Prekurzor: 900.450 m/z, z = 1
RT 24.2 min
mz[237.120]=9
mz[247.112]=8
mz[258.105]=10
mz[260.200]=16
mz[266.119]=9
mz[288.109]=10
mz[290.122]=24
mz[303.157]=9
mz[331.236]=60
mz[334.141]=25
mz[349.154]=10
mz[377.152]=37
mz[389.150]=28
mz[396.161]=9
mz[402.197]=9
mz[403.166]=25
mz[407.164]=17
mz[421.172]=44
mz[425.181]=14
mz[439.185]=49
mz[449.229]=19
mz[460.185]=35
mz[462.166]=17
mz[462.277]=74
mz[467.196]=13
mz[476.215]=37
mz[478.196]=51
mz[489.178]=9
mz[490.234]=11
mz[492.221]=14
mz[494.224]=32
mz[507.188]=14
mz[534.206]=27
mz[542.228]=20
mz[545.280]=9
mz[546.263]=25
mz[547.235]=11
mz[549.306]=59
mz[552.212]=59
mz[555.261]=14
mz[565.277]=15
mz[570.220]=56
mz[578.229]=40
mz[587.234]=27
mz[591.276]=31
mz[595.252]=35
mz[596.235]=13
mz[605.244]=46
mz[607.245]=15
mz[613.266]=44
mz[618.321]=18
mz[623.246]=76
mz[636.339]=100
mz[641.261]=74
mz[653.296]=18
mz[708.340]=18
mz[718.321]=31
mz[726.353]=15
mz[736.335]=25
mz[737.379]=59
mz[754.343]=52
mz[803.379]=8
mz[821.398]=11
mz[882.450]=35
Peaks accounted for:
* 260.200 = y2
* 331.236 = y3
* 462.277 = y4
* 549.306 = y5
* 636.339 = y6
* 737.379 = y7
* 439.185 = b4
* 570.220 = b5
* 641.261 = b6
* 754.343 = b7
* 618.321 = y6-H2O
* 421.172 = b4-H2O
* 552.212 = b5-H2O
* 623.246 = b6-H2O
* 736.335 = b7-H2O
* 237.120 = a2
* 542.228 = a5
* 613.266 = a6
* 726.353 = a7
* 882.450 = prec-H2O
* 290.122 = SMA internal
* 377.152 = SSMA internal
* 407.164 = TSSM internal
Interpretation: YTSSMALK
Estimated probability: 99%
Next best: none
Modifications: none; Formula: C39H65N9O13S; Explained intensity: 56%; Cleavages seen: 7 of 7; From protein: Electrogenic sodium bicarbonate cotransporter 1 (SLC4A4, Q9Y6R1); Residues: 704-711; Neutral mass: 899.443 Da; Order not shown by the fragments: none

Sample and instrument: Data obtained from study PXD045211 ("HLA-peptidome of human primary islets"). Species: Homo sapiens. Conditions of this sample: material: pancreatic islets; clinical group: non-diabetic donor; treatment: none (untreated); extract: HLA class I-bound peptides (W6/32 immunoprecipitation). The spectra come from peptides that were not subjected to protease digestion. Measurements were performed with timsTOF SCP as the instrument.